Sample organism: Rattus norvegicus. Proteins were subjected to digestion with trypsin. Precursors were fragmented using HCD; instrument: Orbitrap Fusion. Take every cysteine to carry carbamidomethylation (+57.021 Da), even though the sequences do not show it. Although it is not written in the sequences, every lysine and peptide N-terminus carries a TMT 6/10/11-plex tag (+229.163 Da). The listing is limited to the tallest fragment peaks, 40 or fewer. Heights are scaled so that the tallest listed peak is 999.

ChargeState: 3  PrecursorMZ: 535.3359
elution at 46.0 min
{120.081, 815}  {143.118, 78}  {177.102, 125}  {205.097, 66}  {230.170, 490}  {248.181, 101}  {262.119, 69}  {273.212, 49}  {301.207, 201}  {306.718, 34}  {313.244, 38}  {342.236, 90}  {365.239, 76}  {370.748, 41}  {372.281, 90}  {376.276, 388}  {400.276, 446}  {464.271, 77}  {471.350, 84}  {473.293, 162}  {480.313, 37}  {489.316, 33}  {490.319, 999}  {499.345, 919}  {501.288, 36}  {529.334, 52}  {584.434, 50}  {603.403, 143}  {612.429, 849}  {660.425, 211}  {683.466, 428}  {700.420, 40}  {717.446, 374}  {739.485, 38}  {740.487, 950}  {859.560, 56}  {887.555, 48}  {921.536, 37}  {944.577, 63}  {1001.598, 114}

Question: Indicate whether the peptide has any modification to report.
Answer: None.

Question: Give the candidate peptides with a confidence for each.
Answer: AVVLAGFGGLNK [very strong]

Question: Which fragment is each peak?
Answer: F immonium = 120.081 | internal GF-CO = 177.102 | internal GF = 205.097 | whole tag = 230.170 | internal GFG = 262.119 | a1 = 273.212 | b1 = 301.207 | a2 = 372.281 | y1 = 376.276 | b2 = 400.276 | a3 = 471.350 | y2-NH3 = 473.293 | y2 = 490.319 | b3 = 499.345 | prec-H2O^3 = 529.334 | a4 = 584.434 | y3 = 603.403 | b4 = 612.429 | y4 = 660.425 | b5 = 683.466 | y5-NH3 = 700.420 | y5 = 717.446 | b6 = 740.487 | a7 = 859.560 | b7 = 887.555 | y7 = 921.536 | b8 = 944.577 | b9 = 1001.598

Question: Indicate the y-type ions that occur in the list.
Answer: y1, y2, y3, y4, y5 and y7.